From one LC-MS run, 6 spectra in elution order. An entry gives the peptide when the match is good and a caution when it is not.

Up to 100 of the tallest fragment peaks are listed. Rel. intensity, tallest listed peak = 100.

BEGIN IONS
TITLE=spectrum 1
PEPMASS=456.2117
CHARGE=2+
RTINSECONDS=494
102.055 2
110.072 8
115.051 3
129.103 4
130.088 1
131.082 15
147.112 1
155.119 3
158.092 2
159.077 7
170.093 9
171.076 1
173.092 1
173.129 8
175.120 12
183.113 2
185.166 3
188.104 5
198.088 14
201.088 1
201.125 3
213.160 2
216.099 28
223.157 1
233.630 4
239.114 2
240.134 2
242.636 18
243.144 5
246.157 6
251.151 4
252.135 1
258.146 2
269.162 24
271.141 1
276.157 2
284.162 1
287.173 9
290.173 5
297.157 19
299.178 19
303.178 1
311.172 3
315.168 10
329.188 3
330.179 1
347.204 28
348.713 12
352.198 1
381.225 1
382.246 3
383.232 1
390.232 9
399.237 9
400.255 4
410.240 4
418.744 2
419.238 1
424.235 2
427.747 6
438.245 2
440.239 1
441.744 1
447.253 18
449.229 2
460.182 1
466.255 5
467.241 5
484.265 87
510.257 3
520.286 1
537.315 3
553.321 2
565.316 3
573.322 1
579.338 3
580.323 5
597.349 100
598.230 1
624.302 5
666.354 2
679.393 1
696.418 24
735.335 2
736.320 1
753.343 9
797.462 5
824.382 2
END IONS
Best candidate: unidentified

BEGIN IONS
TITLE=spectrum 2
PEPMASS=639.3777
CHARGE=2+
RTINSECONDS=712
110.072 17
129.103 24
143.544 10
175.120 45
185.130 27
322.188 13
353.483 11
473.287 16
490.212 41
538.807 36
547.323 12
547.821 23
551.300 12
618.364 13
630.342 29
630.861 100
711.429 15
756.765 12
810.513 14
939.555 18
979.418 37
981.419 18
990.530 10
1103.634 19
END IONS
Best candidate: ALHEVVRGQIR
Confidence: more likely than not, 80%
Could also be: nothing close
What each peak is:
175.12: y_1
473.29: y_4
547.32: y_9++
185.13: b_2
322.19: b_3
990.53: b_9
1103.63: b_10
711.43: y_6-NH3
810.51: y_7-NH3
939.56: y_8-NH3
538.81: y_9-NH3++
630.86: p-NH3++
110.07: imm H

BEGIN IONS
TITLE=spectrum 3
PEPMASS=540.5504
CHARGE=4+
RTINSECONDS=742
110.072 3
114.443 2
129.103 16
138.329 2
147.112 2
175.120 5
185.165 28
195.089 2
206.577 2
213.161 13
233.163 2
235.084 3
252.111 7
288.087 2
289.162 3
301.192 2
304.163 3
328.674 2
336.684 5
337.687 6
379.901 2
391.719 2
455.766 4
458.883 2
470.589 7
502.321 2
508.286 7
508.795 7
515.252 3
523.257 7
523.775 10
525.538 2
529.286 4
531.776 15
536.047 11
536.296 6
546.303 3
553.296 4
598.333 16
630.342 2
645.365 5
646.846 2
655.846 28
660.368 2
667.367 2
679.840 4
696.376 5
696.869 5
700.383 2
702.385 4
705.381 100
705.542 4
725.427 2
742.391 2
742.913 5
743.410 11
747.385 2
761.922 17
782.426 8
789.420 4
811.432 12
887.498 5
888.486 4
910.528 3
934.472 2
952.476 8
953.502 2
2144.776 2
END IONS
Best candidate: no confident match

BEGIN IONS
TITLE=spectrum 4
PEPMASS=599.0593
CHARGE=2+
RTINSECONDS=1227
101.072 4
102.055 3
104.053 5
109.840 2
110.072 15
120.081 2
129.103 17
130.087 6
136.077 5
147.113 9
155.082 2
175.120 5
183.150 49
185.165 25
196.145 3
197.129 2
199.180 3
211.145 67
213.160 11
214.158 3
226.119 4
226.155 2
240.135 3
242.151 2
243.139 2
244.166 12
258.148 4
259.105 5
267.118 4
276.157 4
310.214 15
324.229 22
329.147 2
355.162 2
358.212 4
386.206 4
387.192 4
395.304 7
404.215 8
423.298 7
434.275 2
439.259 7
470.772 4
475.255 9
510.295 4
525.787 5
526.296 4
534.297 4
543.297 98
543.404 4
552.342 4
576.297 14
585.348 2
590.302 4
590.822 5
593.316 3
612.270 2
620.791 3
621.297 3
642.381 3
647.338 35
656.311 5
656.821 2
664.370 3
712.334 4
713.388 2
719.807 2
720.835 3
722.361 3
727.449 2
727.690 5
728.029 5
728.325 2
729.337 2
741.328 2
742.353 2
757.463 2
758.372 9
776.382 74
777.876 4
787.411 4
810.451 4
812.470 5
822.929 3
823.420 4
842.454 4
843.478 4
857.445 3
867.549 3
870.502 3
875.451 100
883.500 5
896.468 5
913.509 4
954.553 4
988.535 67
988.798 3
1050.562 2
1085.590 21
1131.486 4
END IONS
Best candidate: unidentified
A peptide near this m/z would explain some peaks: LPLVEATAQEK [z=2] - y_1 147.11, b_2 211.15, y_2 276.16, b_3 324.23, y_3 404.22, b_4 423.30, b_5 552.34, y_5 576.30, y_6 647.34, y_7 776.38, y_8 875.45, y_9 988.54, y_10 1085.59

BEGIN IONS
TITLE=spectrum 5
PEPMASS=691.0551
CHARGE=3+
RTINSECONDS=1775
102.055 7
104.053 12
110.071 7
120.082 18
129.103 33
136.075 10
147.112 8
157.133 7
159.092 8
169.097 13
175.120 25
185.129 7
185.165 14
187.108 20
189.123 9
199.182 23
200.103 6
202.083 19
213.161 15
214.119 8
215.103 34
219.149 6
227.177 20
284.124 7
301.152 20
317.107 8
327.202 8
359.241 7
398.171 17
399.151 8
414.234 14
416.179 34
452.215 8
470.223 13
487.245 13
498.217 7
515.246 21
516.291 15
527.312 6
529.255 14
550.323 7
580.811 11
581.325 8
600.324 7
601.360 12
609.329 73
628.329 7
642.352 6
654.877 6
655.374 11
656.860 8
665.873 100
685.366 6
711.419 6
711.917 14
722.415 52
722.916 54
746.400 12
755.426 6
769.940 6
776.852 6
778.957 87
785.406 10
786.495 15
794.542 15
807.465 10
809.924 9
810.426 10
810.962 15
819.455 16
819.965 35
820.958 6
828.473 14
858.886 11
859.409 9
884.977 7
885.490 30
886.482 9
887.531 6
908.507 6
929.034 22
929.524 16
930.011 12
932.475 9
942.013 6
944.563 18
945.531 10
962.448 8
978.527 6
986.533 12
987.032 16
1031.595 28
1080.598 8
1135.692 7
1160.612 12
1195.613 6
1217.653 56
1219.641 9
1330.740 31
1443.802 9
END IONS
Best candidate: no confident match

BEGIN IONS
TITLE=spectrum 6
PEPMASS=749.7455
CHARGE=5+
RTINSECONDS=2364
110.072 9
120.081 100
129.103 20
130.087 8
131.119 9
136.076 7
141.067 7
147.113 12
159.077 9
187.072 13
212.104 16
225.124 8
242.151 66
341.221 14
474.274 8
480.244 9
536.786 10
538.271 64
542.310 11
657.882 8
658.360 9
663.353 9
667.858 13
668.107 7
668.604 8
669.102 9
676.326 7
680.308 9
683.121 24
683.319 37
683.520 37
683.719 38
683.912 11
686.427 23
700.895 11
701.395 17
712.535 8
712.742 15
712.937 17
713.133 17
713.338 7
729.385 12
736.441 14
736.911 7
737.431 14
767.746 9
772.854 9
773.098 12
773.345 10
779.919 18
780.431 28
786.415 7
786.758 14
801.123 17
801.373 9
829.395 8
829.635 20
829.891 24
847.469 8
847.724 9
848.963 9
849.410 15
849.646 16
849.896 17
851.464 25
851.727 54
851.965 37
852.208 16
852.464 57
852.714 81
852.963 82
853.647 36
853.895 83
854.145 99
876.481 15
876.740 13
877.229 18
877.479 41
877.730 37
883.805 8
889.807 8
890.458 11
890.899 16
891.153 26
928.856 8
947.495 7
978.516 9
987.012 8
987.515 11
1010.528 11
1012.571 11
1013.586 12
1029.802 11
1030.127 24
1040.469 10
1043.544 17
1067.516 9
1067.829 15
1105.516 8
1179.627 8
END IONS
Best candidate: unidentified

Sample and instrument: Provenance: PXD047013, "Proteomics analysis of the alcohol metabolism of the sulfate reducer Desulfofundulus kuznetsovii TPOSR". The sample is from Desulfofundulus sp. TPOSR. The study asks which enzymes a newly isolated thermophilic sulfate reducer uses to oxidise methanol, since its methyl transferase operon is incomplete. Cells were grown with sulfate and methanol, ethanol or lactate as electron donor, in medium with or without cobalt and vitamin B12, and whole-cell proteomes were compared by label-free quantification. Conditions of this sample: strain: TPOSR (DSM 110707); genome: GCF_011393055.1; material: cells; treatment: lactate (20 mM) as electron donor; time: mid-exponential phase. Protease used: trypsin. Instrument: Orbitrap Exploris 480, HCD.